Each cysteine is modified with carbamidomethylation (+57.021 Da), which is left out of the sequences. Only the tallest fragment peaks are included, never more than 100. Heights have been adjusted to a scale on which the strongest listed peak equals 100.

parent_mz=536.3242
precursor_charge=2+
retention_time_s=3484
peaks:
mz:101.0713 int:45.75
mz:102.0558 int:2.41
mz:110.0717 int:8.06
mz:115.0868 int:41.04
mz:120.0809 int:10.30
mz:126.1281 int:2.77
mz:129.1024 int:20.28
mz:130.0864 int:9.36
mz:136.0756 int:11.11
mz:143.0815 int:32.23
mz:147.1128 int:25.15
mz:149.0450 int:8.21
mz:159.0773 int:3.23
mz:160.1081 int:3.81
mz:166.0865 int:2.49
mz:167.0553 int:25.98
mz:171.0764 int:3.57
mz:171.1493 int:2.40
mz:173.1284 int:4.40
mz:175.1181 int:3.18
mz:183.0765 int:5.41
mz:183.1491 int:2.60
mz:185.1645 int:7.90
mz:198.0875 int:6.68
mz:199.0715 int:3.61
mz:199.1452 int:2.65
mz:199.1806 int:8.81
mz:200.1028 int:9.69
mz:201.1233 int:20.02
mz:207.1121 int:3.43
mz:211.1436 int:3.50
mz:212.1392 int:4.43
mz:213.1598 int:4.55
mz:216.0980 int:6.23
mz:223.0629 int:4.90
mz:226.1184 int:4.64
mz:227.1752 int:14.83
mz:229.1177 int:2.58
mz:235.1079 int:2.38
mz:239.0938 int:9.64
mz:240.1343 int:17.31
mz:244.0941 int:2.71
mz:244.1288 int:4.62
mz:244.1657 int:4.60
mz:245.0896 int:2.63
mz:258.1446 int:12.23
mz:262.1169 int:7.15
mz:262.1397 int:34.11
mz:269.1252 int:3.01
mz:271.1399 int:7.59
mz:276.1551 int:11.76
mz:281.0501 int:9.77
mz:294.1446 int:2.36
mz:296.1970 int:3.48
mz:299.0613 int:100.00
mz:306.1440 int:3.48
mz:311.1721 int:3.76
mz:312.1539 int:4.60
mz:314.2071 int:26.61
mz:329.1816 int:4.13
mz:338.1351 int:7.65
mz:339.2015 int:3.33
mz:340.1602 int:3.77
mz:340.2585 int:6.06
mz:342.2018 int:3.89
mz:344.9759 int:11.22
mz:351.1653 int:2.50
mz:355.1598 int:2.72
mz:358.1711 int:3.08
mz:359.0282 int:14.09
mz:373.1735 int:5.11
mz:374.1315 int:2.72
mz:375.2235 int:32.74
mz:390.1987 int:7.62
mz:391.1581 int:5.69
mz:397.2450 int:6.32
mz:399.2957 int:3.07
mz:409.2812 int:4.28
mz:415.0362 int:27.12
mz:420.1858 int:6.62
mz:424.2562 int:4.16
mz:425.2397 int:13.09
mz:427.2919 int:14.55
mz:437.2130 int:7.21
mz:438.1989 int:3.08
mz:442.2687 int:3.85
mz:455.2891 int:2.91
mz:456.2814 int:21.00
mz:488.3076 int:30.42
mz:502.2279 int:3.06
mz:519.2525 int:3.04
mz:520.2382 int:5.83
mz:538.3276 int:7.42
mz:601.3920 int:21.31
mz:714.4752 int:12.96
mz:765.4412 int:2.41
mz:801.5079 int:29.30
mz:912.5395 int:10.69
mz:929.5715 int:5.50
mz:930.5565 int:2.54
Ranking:
  AAQSLLLIDK (99%)
Theoretical neutral mass: 1070.6336 Da; Precursor mass error: +0.3 ppm; Explained intensity: 45%; Cleavages seen: 8 of 9; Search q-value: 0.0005
Marked peaks: immonium Q at 101.0713; a2 at 115.0868; y1-H2O at 129.1024; y1-NH3 at 130.0864; b2 at 143.0815; y1 at 147.1128; y2-H2O at 244.1288; y2 at 262.1397; b3 at 271.1399; internal-SLL-H2O at 296.1970; internal-QSL-H2O at 311.1721; internal-SLL at 314.2071; internal-QSL at 329.1816; b4-H2O at 340.1602; internal-LLL at 340.2585; internal-LID at 342.2018; b4 at 358.1711; y3 at 375.2235; internal-SLLL at 427.2919; internal-QSLL at 442.2687; internal-LLID at 455.2891; y8-H2O²⁺ at 456.2814; y4 at 488.3076; y5 at 601.3920; y6 at 714.4752; y7 at 801.5079; y8-NH3 at 912.5395; y8 at 929.5715

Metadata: Digest: trypsin. Instrument: Q Exactive HF, HCD.